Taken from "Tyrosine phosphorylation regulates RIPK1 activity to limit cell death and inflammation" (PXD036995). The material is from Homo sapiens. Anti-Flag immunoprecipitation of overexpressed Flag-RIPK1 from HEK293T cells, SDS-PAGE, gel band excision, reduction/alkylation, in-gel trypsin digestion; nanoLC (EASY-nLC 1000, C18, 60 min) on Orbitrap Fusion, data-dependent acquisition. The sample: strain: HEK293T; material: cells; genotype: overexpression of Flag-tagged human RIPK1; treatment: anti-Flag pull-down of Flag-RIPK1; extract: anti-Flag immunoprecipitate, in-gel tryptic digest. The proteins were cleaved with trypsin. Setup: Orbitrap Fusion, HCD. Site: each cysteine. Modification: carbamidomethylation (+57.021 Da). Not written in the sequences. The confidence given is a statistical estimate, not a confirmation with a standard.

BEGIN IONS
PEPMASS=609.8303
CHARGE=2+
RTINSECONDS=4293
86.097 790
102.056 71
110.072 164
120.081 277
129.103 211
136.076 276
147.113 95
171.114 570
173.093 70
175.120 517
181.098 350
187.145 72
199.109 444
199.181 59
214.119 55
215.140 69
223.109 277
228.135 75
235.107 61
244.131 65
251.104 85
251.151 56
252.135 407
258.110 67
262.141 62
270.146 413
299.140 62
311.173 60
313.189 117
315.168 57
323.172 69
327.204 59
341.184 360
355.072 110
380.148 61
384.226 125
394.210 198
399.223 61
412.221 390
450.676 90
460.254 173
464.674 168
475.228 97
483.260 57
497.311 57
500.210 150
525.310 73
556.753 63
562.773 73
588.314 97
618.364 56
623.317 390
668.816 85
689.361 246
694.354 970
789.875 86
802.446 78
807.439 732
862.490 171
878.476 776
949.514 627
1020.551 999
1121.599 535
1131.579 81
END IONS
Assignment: PTAAAIAYGLDR (very strong)
Molecular formula: C54H87N15O17; Precursor error: +4.6 ppm; Intensity explained: 75%; Backbone bonds with an ion: 9 of 11; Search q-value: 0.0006; Specificity: one end was not made by the enzyme; Order taken from the database: G9-D11
Fragment assignments: 86.097 (imm. L/I), 136.076 (imm. Y), 171.114 (a2), 173.093 (int(TA)), 175.120 (y1), 181.098 (b2-H2O), 199.109 (b2), 214.119 (int(AAA)), 235.107 (int(AY)), 244.131 (int(TAA)), 252.135 (b3-H2O), 270.146 (b3), 313.189 (a4), 315.168 (int(TAAA)), 323.172 (b4-H2O), 327.204 (int(AAAI)), 341.184 (b4), 384.226 (a5), 394.210 (b5-H2O), 412.221 (b5), 460.254 (y4), 497.311 (a6), 525.310 (b6), 623.317 (y5), 694.354 (y6), 807.439 (y7), 878.476 (y8), 949.514 (y9), 1020.551 (y10), 1121.599 (y11)